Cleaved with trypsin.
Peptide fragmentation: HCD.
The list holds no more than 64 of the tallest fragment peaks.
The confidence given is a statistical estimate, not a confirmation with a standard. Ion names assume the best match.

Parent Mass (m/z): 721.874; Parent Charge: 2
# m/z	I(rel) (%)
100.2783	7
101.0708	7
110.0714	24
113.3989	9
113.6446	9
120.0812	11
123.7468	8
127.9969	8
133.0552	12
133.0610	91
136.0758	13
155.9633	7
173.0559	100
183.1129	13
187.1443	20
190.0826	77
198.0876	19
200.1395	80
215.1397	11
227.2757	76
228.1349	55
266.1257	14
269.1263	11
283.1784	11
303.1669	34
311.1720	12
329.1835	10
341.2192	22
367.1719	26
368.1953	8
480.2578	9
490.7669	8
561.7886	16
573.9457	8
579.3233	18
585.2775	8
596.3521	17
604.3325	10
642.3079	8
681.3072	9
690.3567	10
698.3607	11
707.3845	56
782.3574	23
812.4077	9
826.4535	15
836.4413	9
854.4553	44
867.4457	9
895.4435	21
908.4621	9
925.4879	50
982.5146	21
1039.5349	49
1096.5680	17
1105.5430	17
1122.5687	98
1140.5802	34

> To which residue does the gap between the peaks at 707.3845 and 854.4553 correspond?
The residue mass of phenylalanine (F) is 147.0684, which matches the gap of 147.0708.

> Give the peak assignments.
133.0610 is y1 +N; 190.0826 is y2 +G; 303.1669 is y3 +I; 228.1349 is b2 +NL; 341.2192 is b3 +I; 579.3233 is b5 +TH; 707.3845 is b6 +Q; 854.4553 is b7 +F; 925.4879 is b8 +A; 982.5146 is b9 +G; 1039.5349 is b10 +G; 1140.5802 is b11 +T; 173.0559 is y2-NH3; 690.3567 is b6-NH3; 836.4413 is b7-H2O; 908.4621 is b8-NH3; 1122.5687 is b11-H2O; 561.7886 is b11-H2O++; 200.1395 is a2; 826.4535 is a7; 187.1443 is int IT-CO; 215.1397 is int IT; 266.1257 is int HQ; 329.1835 is int GGTI; 367.1719 is int THQ; 480.2578 is int ITHQ; 101.0708 is imm Q; 110.0714 is imm H; 120.0812 is imm F

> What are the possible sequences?
#1 NLITHQFAGGTIGN, 0.99

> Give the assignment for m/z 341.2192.
Ion: b3. m/z: 341.2192. Corresponds to the first 3 residues (NLI), charge 1+.